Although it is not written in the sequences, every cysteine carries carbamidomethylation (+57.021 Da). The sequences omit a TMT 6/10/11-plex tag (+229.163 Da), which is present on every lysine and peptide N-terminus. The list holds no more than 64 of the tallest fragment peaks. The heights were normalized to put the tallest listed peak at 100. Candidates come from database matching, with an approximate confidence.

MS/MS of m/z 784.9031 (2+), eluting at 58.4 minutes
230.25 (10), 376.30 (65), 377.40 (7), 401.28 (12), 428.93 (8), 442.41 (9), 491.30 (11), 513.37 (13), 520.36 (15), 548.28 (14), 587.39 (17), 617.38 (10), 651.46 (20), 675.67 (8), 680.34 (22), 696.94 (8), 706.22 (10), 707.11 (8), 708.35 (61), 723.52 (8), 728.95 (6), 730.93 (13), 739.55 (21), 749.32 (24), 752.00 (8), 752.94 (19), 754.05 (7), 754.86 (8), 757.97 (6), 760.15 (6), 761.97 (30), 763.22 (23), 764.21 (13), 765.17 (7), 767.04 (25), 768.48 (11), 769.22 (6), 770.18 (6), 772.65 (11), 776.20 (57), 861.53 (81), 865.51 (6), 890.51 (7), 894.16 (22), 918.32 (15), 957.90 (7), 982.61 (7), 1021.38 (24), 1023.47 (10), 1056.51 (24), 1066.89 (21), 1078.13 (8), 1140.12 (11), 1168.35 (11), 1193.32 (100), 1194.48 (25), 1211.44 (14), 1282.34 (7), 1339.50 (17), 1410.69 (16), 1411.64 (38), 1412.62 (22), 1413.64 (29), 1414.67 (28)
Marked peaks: b8 at 1193.32, y5 at 861.53, y1 at 376.30, b4 at 708.35, prec-H2O²⁺ at 776.20, b8 isotope at 1194.48, y6 at 1021.38, a4 at 680.34, y3 at 651.46, a3 at 520.36, b6 at 918.32, b3 at 548.28, b2 at 401.28, y7 at 1168.35, y2 at 491.30, a6 at 890.51, y1 isotope at 377.40
Best hit: GNFCPLCDK
Assignment confidence: 99%
Could also be: -
Error: +1.5 ppm
Intensity explained: 46%
Cleavages seen: 6 of 8
Precursor neutral mass: 1567.792 Da
Order not fixed by the main ion series: G1-N2, P5-L6

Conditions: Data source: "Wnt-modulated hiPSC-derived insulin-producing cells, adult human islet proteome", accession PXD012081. This sample is of Homo sapiens origin. Experimental condition: run type: fraction series; material: hiPSC-derived pancreatic endocrine cells and adult pancreatic islets (mixed in TMT pool); extract: basic pH reversed-phase peptide fraction. Protein digestion was performed with trypsin. The measurements used Orbitrap Fusion as the mass spectrometer and CID for fragmentation. The fragment scans are low resolution (about ±0.5 m/z).